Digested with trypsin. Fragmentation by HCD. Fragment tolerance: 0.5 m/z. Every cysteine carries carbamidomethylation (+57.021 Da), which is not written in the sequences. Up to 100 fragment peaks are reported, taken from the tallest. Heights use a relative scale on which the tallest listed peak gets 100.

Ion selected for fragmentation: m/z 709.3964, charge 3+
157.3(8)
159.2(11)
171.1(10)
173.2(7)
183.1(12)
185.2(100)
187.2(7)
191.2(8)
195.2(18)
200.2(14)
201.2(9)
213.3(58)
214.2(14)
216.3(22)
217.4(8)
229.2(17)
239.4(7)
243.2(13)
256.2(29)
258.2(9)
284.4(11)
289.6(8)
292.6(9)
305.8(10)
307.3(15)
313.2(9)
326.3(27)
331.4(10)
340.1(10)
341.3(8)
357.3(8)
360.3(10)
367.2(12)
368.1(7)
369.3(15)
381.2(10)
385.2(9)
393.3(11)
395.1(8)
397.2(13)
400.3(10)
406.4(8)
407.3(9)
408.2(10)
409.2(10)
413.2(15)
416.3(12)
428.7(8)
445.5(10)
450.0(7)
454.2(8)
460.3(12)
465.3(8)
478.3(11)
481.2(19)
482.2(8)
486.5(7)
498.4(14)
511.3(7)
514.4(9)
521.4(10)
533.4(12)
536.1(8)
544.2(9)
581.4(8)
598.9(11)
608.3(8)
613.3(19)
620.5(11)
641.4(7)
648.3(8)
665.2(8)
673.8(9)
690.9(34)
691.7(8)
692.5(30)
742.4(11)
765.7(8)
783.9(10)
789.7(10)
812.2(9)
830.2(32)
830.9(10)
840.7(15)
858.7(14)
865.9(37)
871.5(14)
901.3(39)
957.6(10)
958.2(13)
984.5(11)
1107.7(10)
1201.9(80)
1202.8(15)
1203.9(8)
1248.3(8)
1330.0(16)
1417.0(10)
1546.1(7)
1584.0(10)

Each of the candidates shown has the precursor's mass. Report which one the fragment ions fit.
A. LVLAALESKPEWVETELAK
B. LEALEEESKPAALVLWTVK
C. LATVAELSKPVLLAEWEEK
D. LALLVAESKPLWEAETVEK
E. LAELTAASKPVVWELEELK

LVLAALESKPEWVETELAK (A). Matched b and y ion counts: 18 for A, 8 for B, 4 for C, 8 for D and 3 for E.

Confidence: 99%
Labelled peaks: 159.2 (imm W); 185.2 (a2); 200.2 (y2-H2O); 213.3 (b2); 326.3 (b3); 331.4 (y3); 460.3 (y4); 581.4 (b6); 692.5 (b7-H2O); 783.9 (b14++); 789.7 (y7); 830.2 (y14++); 865.9 (y15++); 901.3 (y16++); 957.6 (y17++ or y8-H2O); 1201.9 (y10); 1202.8 (y10 13C); 1330.0 (y11); 1417.0 (y12); 1546.1 (y13)